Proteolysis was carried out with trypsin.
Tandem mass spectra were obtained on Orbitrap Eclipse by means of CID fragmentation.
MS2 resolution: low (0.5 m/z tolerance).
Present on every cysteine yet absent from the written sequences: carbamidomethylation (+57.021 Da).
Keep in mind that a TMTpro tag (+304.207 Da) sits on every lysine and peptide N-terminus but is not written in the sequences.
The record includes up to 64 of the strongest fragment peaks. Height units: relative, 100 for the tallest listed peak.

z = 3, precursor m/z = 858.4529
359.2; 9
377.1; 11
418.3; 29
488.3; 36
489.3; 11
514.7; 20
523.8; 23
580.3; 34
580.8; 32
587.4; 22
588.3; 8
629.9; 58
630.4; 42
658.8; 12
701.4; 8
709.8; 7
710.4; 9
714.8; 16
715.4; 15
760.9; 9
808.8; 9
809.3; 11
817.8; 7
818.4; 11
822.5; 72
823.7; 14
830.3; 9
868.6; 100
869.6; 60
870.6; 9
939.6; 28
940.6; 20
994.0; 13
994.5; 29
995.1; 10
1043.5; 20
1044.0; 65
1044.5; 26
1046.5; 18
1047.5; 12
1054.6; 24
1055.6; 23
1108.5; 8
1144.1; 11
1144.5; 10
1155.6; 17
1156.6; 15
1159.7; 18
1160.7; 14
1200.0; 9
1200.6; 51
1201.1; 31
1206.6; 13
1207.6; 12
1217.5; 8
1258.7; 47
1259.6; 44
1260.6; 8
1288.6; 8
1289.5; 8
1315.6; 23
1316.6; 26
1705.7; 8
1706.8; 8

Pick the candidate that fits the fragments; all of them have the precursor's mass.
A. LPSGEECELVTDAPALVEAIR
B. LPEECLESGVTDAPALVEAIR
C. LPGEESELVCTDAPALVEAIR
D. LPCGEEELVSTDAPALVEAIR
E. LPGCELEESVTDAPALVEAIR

(C)

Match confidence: high
Annotated peaks: [(868.6, "y8"), (1044.0, "b17^2"), (869.6, "y8 M+1"), (629.9, "b9^2"), (1200.6, "b20^2"), (1258.7, "b9"), (1259.6, "b9 M+1"), (488.3, "y4"), (994.5, "b16^2"), (418.3, "b1"), (939.6, "y9"), (1054.6, "y10"), (1315.6, "y12"), (523.8, "b7^2"), (587.4, "y5"), (940.6, "y9 M+1"), (1159.7, "b8"), (1046.5, "b7"), (1155.6, "y11"), (1156.6, "y11 M+1"), (1160.7, "b8 M+1"), (1047.5, "b7 M+1"), (658.8, "y12^2"), (1144.1, "b19^2"), (489.3, "y4 M+1"), (359.2, "y3"), (760.9, "b11^2"), (701.4, "b4"), (1706.8, "b13 M+1"), (1108.5, "b18^2"), (1705.7, "b13"), (588.3, "y5 M+1"), (709.8, "b10^2"), (817.8, "b12^2")]